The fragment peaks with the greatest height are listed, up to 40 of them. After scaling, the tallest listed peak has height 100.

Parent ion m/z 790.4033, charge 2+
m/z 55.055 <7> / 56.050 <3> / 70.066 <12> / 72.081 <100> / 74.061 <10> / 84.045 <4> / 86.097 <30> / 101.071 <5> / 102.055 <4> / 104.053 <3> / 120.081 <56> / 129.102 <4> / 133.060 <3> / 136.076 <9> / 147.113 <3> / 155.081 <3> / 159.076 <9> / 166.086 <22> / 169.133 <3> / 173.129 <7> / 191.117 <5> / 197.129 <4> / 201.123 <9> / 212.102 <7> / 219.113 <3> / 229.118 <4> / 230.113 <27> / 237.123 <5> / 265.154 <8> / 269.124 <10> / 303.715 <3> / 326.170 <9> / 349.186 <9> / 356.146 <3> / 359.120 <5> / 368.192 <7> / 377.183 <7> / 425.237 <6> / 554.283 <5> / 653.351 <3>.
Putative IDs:
#1 TGAFPVEVEVGGATVF, probability 60%
Precursor neutral mass: 1578.792 Da
Peaks accounted for:
* 70.066 = imm P
* 72.081 = imm V
* 74.061 = a1
* 84.045 = imm E-H2O
* 102.055 = imm E
* 120.081 = imm F
* 159.076 = b2
* 166.086 = y1
* 169.133 = int PV-CO
* 173.129 = int TV-CO
* 191.117 = int AF-CO
* 197.129 = int PV
* 201.123 = int TV
* 212.102 = b3-H2O
* 219.113 = int AF
* 229.118 = int VE
* 230.113 = b3
* 265.154 = y2
* 326.170 = int PVE
* 349.186 = a4
* 377.183 = b4
* 425.237 = int PVEV
* 554.283 = int PVEVE
* 653.351 = int PVEVEV

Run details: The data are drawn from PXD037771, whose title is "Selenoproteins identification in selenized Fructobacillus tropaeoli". Species of origin: Fructobacillus tropaeoli. Experimental condition: strain: CRL 2034; material: cell-free extract; medium: MRSf; time: 24 h growth; extract: size-exclusion chromatography selenium peak fraction, trypsin digest. enzyme=trypsin. Spectra were recorded on Q Exactive HF using HCD fragmentation.